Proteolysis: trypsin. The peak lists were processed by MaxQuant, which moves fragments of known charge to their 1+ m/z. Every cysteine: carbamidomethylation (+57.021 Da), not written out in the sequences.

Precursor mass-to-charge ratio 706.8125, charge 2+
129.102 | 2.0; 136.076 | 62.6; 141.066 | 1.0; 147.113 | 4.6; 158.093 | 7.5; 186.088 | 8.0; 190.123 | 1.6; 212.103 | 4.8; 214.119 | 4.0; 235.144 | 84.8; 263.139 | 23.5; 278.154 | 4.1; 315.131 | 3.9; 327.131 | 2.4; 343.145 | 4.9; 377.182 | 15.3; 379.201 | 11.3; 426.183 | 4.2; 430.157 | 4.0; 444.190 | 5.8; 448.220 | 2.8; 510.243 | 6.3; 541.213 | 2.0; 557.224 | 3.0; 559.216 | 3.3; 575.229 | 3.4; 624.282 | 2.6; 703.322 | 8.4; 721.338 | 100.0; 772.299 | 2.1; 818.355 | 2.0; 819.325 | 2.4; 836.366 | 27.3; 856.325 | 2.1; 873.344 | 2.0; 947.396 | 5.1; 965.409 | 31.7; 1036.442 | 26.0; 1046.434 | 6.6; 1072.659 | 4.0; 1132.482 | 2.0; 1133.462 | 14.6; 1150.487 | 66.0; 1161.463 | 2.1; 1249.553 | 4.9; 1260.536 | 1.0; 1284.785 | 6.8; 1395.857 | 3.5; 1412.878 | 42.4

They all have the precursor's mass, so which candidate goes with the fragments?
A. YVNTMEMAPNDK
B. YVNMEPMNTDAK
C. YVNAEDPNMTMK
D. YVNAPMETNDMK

Option: C; peptide: YVNAEDPNMTMK.

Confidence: 99%
Assignments:
mz,ion
129.102,y1-H2O
136.076,immonium Y
147.113,y1
158.093,internal NA-CO
186.088,internal NA
212.103,internal PN
214.119,internal VN
235.144,a2
263.139,b2
278.154,y2
315.131,internal NAE
327.131,internal DPN
343.145,internal PNM
377.182,b3
379.201,y3
430.157,internal NAED
444.190,internal PNMT
448.220,b4
510.243,y4
575.229,internal PNMTM
624.282,y5
703.322,y6-H2O
721.338,y6
818.355,y7-H2O
836.366,y7
947.396,y8-H2O
965.409,y8
1036.442,y9
1132.482,y10-H2O
1133.462,y10-NH3
1150.487,y10
1249.553,y11